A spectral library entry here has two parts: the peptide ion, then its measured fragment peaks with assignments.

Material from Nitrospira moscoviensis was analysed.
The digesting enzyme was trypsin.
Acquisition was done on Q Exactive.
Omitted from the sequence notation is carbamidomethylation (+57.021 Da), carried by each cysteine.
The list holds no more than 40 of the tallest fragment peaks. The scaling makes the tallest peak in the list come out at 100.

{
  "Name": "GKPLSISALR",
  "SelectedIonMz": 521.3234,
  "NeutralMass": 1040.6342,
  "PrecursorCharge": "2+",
  "peaks": {"84.045": 3, "84.081": [20, "imm. K-NH3"], "86.097": [25, "imm. L/I"], "91.057": 5, "99.044": 5, "101.071": 4, "110.071": 8, "120.081": 4, "129.102": 100, "136.075": 6, "141.101": 4, "158.092": [2, "y1-NH3"], "167.054": 9, "169.096": [7, "b2-NH3"], "175.118": [15, "y1"], "183.148": [43, "internal PL-CO"], "186.123": [22, "b2"], "211.143": [21, "internal PL"], "227.102": 2, "254.149": 2, "265.158": 3, "271.175": [3, "y2-NH3"], "280.165": [3, "internal PLS-H2O"], "298.175": [7, "internal PLS"], "299.060": 12, "301.058": 11, "326.169": 2, "346.973": 4, "361.023": 2, "393.245": 2, "418.991": 2, "419.756": [5, "y8-H2O++"], "428.764": [16, "y8++"], "446.270": [14, "y4"], "559.354": [9, "y5"], "646.385": [58, "y6"], "759.468": [20, "y7"], "838.496": 2, "839.491": [3, "y8-NH3"], "856.520": [48, "y8"]}
}
How sure: 99%

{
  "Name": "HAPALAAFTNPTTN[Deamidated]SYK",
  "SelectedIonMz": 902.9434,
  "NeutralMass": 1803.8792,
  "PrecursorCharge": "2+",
  "peaks": {"129.101": [4, "y1-H2O"], "130.085": [3, "y1-NH3"], "136.086": 11, "138.065": 4, "141.101": [6, "internal AP-CO"], "147.112": [6, "y1"], "164.081": 8, "166.060": 2, "169.096": [17, "internal AP"], "181.107": [59, "a2"], "192.075": 3, "209.102": [100, "b2"], "240.133": [4, "internal APA"], "282.179": [13, "internal PAL"], "310.175": [5, "y2"], "311.170": 3, "325.223": 5, "353.216": [9, "internal APAL"], "377.191": [4, "b4"], "396.259": 2, "397.206": [13, "y3"], "415.180": [3, "internal PTTN[Deamidated]"], "424.254": [7, "internal PALAA"], "490.277": [3, "b5"], "512.232": [11, "y4"], "561.312": [3, "b6"], "571.320": [4, "internal PALAAF"], "613.280": [8, "y5"], "632.345": [3, "b7"], "786.409": 3, "793.364": [5, "y7-H2O"], "811.378": [26, "y7"], "925.423": [5, "y8"], "994.505": [3, "b10"], "1026.466": [6, "y9"], "1173.530": [8, "y10"], "1244.568": [5, "y11"], "1315.610": [5, "y12"], "1578.770": [2, "y15-H2O"], "1596.785": [12, "y15"]}
}
How sure: 99%

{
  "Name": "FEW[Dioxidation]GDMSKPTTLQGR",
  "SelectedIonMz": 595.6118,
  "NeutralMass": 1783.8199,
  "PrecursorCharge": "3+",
  "peaks": {"129.102": 56, "130.064": 4, "136.075": 7, "171.112": [5, "internal PT-CO"], "174.054": 7, "175.085": 4, "175.118": [12, "y1"], "186.090": 11, "191.081": 5, "199.105": [4, "internal PT"], "213.064": 5, "216.133": [16, "internal SK"], "232.140": [8, "y2"], "239.094": 7, "241.091": 5, "249.122": [51, "a2"], "277.118": [18, "b2"], "285.008": 7, "286.008": 5, "287.005": 8, "299.060": 7, "301.019": 4, "355.067": 12, "357.065": 20, "360.198": [7, "y3"], "373.114": 8, "386.718": [10, "y7++"], "391.124": [4, "internal W[Dioxidation]GD"], "473.284": [5, "y4"], "574.333": [12, "y5"], "645.827": [5, "y12++"], "646.326": [7, "y12++ M+1"], "675.375": [9, "y6"], "745.852": [5, "y13-H2O++"], "754.418": [6, "y7-H2O"], "754.861": [4, "y13++"], "755.410": [5, "y7-NH3"], "772.427": [100, "y7"], "900.523": [5, "y8"], "987.550": [7, "y9"]}
}
How sure: 90%